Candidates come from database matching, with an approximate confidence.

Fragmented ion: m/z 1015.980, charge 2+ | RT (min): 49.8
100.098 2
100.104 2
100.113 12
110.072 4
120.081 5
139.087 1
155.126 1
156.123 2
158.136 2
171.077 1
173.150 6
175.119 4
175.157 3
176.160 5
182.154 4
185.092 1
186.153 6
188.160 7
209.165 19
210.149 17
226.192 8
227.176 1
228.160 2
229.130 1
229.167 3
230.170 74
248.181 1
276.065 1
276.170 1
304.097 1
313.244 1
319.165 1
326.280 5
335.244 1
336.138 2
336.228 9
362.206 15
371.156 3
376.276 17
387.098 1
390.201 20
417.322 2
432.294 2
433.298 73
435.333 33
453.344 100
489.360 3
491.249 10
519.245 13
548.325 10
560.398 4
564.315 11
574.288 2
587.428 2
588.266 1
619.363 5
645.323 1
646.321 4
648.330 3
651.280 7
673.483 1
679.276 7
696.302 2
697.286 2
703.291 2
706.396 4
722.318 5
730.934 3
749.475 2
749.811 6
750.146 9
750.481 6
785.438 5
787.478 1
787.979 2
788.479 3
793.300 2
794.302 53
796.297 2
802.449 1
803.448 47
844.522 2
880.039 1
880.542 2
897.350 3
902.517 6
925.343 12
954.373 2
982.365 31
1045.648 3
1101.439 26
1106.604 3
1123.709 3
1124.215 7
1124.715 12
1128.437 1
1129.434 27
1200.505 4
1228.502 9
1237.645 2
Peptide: (tmt)-C(cam)EC(cam)DMGFVPSADGK(tmt) (confident)
Modifications: a TMT 6/10/11-plex tag on the N-terminus, carbamidomethylation on C1, carbamidomethylation on C3 and a TMT 6/10/11-plex tag on K14; Formula: C79[13C]8H137N19[15N]2O28S3; Cleavages seen: 13 of 13; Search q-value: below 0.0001; Neutral mass: 2029.945 Da
Matched peaks: y1 376.28; y2 433.30; y3 548.33; y4 619.36; y5 706.40; y6 803.45; y7 902.52; y9 1106.60; y10 1237.65; b1 390.20; b2 519.25; b3 679.28; b4 794.30; b5 925.34; b6 982.37; b7 1129.43; b8 1228.50; y6-H2O 785.44; a1 362.21; a2 491.25; a3 651.28; a5 897.35; a6 954.37; a7 1101.44; a8 1200.51; PS internal 185.09; C(cam)D internal 276.07; DMG internal 304.10; MGF internal 336.14; PSAD internal 371.16; immonium F 120.08; intact tag 230.17

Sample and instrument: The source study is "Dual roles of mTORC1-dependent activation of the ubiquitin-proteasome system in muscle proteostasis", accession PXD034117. The sample comes from Mus musculus. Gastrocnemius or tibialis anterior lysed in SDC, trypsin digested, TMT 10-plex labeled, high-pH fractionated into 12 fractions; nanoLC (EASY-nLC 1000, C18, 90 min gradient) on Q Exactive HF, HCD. The sample: material: skeletal muscle. Protein cleavage by trypsin. Acquisition was done on Q Exactive HF.